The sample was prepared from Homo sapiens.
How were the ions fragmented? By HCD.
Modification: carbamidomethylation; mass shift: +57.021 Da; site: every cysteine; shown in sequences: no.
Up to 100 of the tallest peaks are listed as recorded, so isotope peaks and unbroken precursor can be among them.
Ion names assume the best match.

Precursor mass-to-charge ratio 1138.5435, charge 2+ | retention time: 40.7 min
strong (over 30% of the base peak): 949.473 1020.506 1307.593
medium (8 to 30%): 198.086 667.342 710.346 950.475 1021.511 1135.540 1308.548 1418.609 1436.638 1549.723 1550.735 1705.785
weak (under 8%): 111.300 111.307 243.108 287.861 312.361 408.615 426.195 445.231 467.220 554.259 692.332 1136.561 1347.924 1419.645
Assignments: 467.220 y3, 667.342 y5, 949.473 y8, 1020.506 y9, 1135.540 y10, 1307.593 y12, 1436.638 y13, 1549.723 y14, 1705.785 y16, 1418.609 y13-H2O, 198.086 b3-H2O, 426.195 b5-NH3, 554.259 b6-NH3, 710.346 b8-NH3, 243.108 int(NQ), 950.475 y8 isotope, 1021.511 y9 isotope, 1550.735 y14 isotope
Best candidate: GSALNQGVLEGDDAPGQSLYER
Estimated probability: 0.90
Modifications: none
Elemental formula: C95H150N28O37
Mass error: +0.3 ppm
Bonds covered: 9 of 21
Taxon: Homo sapiens
Residues whose order the peaks leave open: G1-Q6, G7-V8, G11-D12, P15-Q17, S18-L19, Y20-R22